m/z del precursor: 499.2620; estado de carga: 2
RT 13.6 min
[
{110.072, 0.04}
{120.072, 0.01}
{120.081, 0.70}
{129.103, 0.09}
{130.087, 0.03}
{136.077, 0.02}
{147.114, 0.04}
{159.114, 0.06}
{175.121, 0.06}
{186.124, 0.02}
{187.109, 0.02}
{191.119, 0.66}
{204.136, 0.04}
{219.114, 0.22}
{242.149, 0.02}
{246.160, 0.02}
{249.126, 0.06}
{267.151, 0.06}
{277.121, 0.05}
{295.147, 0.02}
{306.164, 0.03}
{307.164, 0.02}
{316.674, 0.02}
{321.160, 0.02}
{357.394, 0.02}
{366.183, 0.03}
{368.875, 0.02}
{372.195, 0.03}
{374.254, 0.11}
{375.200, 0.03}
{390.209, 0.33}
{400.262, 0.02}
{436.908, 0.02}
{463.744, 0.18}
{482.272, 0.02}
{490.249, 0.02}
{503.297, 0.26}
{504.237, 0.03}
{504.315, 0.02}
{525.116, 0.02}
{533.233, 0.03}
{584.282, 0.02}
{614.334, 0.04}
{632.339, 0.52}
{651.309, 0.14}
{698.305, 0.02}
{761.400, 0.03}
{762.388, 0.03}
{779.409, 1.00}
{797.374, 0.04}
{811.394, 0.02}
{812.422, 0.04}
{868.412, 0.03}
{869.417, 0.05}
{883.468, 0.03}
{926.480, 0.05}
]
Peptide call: AFFEEARK
Chance of being right: 99%
Formula: C46H68N12O13
Calculated mass: 996.5029 Da
Error: +6.6 ppm
Explained intensity: 81%
Interpreted peaks: y1 147.114, y3 374.254, y4 503.297, y5 632.339, y5++ 316.674, y6 779.409, y6++ 390.209, y7 926.480, y7++ 463.744, b2 219.114, b3 366.183, y1-H2O 129.103, y1-NH3 130.087, y5-H2O 614.334, y6-H2O 761.400, y6-NH3 762.388, a2 191.119, internal FE-CO 249.126, internal FF-CO 267.151, internal FE 277.121, internal FF 295.147, imm. F 120.081

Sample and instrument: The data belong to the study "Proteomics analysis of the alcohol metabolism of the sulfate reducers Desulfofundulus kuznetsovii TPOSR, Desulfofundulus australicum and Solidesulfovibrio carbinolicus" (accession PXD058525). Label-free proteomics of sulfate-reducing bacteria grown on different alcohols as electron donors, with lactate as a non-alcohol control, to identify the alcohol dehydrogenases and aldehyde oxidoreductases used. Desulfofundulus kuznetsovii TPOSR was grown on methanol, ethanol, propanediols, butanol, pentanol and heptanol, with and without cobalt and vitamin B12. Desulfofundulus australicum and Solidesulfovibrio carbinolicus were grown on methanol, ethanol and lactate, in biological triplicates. Sample details: material: cells; genotype: wild type; treatment: electron donor: ethanol; dose: 20 mM; medium: sulfate basal medium with cobalt and vitamin B12; time: mid-exponential phase. Proteins were cut into peptides with trypsin. How were the spectra acquired? On Orbitrap Exploris 480, using HCD.